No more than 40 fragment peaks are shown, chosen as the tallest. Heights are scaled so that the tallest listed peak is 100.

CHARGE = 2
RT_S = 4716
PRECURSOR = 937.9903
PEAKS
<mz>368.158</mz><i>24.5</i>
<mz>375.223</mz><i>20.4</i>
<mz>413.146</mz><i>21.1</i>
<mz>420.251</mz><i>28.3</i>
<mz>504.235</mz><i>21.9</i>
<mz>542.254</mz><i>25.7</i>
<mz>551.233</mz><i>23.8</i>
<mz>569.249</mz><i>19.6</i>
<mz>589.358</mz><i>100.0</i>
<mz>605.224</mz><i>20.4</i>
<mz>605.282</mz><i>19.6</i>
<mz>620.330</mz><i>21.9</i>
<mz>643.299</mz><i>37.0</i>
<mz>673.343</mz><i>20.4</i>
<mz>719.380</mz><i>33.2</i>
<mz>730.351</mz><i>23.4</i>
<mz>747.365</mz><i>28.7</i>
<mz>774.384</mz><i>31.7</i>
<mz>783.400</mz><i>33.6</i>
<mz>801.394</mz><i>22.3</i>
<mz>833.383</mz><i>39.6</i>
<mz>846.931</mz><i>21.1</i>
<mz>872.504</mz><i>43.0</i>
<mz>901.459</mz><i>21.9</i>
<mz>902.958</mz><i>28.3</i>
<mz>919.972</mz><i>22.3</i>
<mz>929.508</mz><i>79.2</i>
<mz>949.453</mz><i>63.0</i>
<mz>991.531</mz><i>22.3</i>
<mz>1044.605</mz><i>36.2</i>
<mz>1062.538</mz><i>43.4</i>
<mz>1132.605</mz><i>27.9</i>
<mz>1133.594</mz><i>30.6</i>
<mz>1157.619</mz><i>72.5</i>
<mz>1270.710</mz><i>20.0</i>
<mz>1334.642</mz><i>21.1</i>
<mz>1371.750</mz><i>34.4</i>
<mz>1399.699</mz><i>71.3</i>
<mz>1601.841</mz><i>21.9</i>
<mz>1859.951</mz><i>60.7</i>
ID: ATTTETLDLGPWTLDIK (confidence 99%)
Molecular formula: C84H135N19O29
Intensity explained: 35%
Protein match: Phosphoribosylformylglycinamidine synthase (purL, A5FAQ1)
Position in protein: 898-914
Neutral mass: 1873.966 Da
Order not shown by the fragments: A1-T3, T4-E5, P11-W12, T13-L14, D15-K17
Ion assignments: y3 = 375.223; b5 = 504.235; y5 = 589.358; b6 = 605.282; b8 = 833.383; y7 = 872.504; y8 = 929.508; y10 = 1157.619; y11 = 1270.710; y12 = 1371.750; y14 = 1601.841

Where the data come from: The specimen is from Flavobacterium johnsoniae. Conditions of this sample: medium: CYE medium. Digestion: trypsin. Spectra were acquired on timsTOF Pro.